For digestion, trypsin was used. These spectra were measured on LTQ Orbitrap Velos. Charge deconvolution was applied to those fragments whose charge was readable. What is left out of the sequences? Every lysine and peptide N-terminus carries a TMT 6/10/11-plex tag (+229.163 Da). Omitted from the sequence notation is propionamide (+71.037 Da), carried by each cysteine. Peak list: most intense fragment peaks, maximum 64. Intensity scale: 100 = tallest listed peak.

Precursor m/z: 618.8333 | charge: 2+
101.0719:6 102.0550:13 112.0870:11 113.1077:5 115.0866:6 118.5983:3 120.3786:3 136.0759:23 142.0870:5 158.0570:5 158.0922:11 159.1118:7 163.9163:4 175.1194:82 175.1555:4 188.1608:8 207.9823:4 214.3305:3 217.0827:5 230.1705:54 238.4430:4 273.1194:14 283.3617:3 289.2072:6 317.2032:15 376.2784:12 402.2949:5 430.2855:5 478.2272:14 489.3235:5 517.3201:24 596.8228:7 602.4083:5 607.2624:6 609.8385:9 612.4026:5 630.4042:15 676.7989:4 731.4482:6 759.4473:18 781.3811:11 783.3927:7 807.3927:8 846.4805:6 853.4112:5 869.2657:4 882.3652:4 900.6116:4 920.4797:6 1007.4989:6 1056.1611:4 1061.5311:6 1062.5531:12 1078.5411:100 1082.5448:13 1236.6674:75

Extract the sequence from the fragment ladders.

The precursor's neutral mass is 1235.652 Da, given m/z 618.8333 and charge 2+.

Series: y; read from: C-terminus; start: water plus a proton (19.018):
y1 175.1194: +156.1016 = R
y? 478.2272: +303.1078 = possibly C(+71.04) + E
y? 807.3927: +329.1655 = an open gap
y? 920.4797: +113.0870 = L/I
Delta mass, final y ion to intact peptide (MH+): 316.18 = S with the terminal +229.16

Start at 1.007 (a proton) and follow the b series from the N-terminus:
b1 317.2032: +316.1959 = S with the terminal +229.16
b2 430.2855: +113.0823 = L/I
b3 517.3201: +87.0346 = S
b4 630.4042: +113.0841 = L/I
b5 759.4473: +129.0431 = E
b6 846.4805: +87.0332 = S
b8 1062.5531: +216.0726 = possibly D + T, or E + S
Last b -> MH+ - H2O (whole peptide): 156.10 = R

Partial sequence: SLSLES<216.0726>R. Any L could be I.

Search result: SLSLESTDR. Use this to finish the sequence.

216.0726 = TD (calculated 216.075)
The peptide's calculated mass is 1235.656 Da.

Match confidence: 99%
What each peak is: 102.0550 E immonium | 112.0870 R-NH3 immonium | 158.0922 y1-NH3 | 175.1194 y1 | 230.1705 tag ion | 273.1194 y2-NH3 | 289.2072 a1 | 317.2032 b1 | 402.2949 a2 | 430.2855 b2 | 478.2272 y4 | 489.3235 a3 | 517.3201 b3 | 602.4083 a4 | 630.4042 b4 | 731.4482 a5 | 759.4473 b5 | 807.3927 y7 | 846.4805 b6 | 920.4797 y8 | 1062.5531 b8 | 1236.6674 prec